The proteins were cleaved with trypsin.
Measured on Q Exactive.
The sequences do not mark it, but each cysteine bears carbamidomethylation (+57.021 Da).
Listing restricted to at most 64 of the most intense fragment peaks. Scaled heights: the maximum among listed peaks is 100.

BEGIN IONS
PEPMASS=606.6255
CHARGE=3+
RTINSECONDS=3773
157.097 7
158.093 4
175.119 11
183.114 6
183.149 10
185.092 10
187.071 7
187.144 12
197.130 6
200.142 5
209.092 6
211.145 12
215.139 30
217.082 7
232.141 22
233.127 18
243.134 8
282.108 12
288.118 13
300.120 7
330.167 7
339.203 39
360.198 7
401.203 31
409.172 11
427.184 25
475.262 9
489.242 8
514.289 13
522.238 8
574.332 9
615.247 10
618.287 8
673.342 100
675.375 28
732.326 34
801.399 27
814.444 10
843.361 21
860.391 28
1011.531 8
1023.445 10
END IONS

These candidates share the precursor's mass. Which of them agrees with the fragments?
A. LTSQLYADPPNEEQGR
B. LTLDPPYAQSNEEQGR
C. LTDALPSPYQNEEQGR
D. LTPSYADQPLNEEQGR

Candidate C, LTDALPSPYQNEEQGR. Compare the matched b and y ions: 7 for A, 7 for B, 12 for C and 7 for D.

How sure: 0.99
Matched peaks:
m/z 175.119: y1 +R
m/z 232.141: y2 +G
m/z 360.198: y3 +Q
m/z 489.242: y4 +E
m/z 618.287: y5 +E
m/z 732.326: y6 +N
m/z 860.391: y7 +Q
m/z 1023.445: y8 +Y
m/z 215.139: b2 +LT
m/z 330.167: b3 +D
m/z 401.203: b4 +A
m/z 514.289: b5 +L
m/z 158.093: y1-NH3
m/z 843.361: y7-NH3
m/z 197.130: b2-H2O
m/z 187.144: a2
m/z 288.118: internal TDA